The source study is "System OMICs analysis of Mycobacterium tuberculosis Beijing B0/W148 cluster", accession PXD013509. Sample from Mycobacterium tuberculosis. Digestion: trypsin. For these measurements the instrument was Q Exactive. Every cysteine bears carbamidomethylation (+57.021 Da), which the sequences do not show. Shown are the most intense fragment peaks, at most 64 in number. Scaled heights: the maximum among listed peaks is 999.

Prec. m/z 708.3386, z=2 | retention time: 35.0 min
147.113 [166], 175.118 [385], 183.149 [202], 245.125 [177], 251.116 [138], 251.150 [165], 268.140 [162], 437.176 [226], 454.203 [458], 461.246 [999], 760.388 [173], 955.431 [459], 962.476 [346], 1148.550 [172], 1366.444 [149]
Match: (pyro)-QRADAMLADAQSR
How sure: very likely, 90%
Alternatives: -
Modified residues: cyclisation to pyroglutamate on the N-terminus
Elemental formula: C56H94N20O21S
Calculated mass: 1414.6623 Da
Mass error: +0.2 ppm
Explained intensity: 84%
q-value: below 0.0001
Precursor neutral mass: 1414.663 Da
Residues whose order the peaks leave open: Q1-R2, A3-D4, A5-M6, L7-D9, A10-S12
Peaks accounted for: 175.118 = y1, 245.125 = y2-NH3, 251.116 = b2-NH3, 268.140 = b2, 437.176 = b4-NH3, 454.203 = b4, 461.246 = y4, 760.388 = y7, 955.431 = b9, 962.476 = y9, 1148.550 = y11